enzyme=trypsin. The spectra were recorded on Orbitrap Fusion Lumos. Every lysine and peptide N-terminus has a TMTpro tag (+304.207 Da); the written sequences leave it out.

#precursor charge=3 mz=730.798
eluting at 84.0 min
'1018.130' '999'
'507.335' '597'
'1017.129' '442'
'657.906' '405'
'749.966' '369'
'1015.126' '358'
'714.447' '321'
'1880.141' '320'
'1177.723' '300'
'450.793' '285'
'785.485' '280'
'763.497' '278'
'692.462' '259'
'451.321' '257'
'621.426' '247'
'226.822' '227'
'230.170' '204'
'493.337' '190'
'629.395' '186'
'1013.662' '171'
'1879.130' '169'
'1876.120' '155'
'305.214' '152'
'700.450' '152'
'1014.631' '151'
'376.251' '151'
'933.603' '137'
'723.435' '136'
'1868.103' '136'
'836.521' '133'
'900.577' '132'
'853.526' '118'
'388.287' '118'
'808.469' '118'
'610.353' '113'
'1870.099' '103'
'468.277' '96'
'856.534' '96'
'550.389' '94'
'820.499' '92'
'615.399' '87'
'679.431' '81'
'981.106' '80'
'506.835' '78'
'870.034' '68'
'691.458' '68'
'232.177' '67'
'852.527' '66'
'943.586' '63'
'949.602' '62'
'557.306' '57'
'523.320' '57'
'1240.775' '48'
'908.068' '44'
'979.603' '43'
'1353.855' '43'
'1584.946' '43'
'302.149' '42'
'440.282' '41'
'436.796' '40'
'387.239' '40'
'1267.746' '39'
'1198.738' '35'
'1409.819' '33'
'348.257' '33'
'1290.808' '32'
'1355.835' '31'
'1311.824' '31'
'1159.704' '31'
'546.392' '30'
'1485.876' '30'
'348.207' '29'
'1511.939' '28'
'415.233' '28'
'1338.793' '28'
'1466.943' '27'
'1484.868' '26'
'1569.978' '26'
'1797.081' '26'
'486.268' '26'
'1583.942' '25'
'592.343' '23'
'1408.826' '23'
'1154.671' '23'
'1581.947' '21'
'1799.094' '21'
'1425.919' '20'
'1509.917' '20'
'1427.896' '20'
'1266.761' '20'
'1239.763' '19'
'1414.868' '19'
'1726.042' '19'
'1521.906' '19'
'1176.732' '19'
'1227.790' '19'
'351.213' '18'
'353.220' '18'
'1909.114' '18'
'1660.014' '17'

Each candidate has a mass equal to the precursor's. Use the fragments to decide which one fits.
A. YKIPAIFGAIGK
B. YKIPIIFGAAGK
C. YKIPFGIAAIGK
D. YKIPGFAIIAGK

C
Matches (b and y ions) = 13 for A, 8 for B, 18 for C and 11 for D.

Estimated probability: 99%
Peak labels: b(3)²⁺ 507.335, b(6)²⁺ 657.906, b(8)²⁺ 749.966, b(7)²⁺ 714.447, y(9) 1177.723, b(2)²⁺ 450.793, b(9)²⁺ 785.485, y(5) 763.497, y(4) 692.462, y(1) 451.321, y(3) 621.426, b(5)²⁺ 629.395, b(3) 1013.662, cleaved tag 305.214, y(7) 933.603, b(2) 900.577, b(1) 468.277, internal PFGIAA 557.306, internal PFG 302.149, a(1) 440.282, y(10) 1290.808, internal IPFG 415.233, internal PFGIA 486.268, b(7) 1427.896, b(5)-H2O 1239.763